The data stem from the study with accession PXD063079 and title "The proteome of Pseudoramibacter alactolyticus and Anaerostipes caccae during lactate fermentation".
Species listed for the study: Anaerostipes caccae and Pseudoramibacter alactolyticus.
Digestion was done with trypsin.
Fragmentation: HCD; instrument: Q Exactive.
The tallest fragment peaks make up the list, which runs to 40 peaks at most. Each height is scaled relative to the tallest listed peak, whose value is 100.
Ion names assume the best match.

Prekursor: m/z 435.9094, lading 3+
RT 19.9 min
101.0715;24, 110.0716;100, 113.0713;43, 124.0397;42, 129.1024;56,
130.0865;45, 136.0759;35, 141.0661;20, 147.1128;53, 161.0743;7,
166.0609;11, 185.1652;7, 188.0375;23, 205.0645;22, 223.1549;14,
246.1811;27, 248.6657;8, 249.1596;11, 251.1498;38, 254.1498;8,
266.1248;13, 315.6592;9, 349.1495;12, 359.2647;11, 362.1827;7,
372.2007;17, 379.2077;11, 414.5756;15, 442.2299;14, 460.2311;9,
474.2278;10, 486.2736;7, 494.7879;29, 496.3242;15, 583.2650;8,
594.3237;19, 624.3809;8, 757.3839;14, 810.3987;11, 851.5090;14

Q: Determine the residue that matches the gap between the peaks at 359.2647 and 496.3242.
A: The spacing of 137.0595 matches histidine (H), whose residue mass is 137.0589.

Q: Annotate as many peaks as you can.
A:
imm. H: 110.0716
y1-H2O: 129.1024
y1: 147.1128
y1-NH3: 130.0865
internal IH: 251.1498
y8(2+): 494.7879
y2: 246.1811
imm. Q: 101.0715
b2: 205.0645
b2-CH4SO: 141.0661
y4: 496.3242
precursor-CH4SO(3+): 414.5756
y7: 851.5090
internal IH-CO: 223.1549
internal HQ: 266.1248
b7: 810.3987
y3: 359.2647
internal IHQ: 379.2077
b8(2+): 474.2278
b3-CH4SO: 254.1498
b5: 583.2650
y5: 624.3809
y4(2+): 248.6657
y8-NH3(2+): 486.2736

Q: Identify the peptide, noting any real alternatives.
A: GM[+15.9949]IHQVQHLVK - 0.99

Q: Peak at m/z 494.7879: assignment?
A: Ion: y8(2+). m/z: 494.7879. Corresponds to the last 8 residues (HQVQHLVK), charge 2+.

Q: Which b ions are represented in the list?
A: b2, b5, b7 and b8.

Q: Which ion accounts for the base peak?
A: Peak m/z 110.0716 -> imm. H: the immonium ion of histidine.

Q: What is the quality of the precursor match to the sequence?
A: The calculated m/z comes out at 435.9081, for an error of +3.1 ppm.